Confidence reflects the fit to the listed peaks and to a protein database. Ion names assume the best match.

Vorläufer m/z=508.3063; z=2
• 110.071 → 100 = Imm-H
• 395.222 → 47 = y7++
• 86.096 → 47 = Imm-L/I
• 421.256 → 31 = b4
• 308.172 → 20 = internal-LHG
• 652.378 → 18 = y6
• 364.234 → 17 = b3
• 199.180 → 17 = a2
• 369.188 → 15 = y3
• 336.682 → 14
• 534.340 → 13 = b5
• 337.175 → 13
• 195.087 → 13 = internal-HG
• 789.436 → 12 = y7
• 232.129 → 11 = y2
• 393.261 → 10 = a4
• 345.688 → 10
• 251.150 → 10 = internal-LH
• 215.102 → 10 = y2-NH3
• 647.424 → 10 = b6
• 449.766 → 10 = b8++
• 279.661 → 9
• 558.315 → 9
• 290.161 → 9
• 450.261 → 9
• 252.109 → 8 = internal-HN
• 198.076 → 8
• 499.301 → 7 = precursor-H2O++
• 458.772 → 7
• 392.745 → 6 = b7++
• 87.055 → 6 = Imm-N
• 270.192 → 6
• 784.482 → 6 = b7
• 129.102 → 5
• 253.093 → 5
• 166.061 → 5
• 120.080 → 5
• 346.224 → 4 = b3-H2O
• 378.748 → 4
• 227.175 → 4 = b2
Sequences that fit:
1) LLHGLIHNV (almost certain, 99%)
Modifications: none
Monoisotopic mass: 1014.5974 Da
Matched intensity: 80%
Species: Homo sapiens
Order not fixed by the main ion series: none

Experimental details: Sampled organism(s): Homo sapiens. Recorded for this sample: run type: fraction series; strain: SK-N-MC expressing HLA-A*02:01; material: cells; health: Ewing sarcoma; treatment: interferon gamma; dose: 100 IU/mL; time: 24 h; extract: HLA class I peptides (bb7.2 immunoprecipitation); fraction: 2. No protease was added before measurement. Instrument used: Orbitrap Fusion. Fragmentation used: HCD.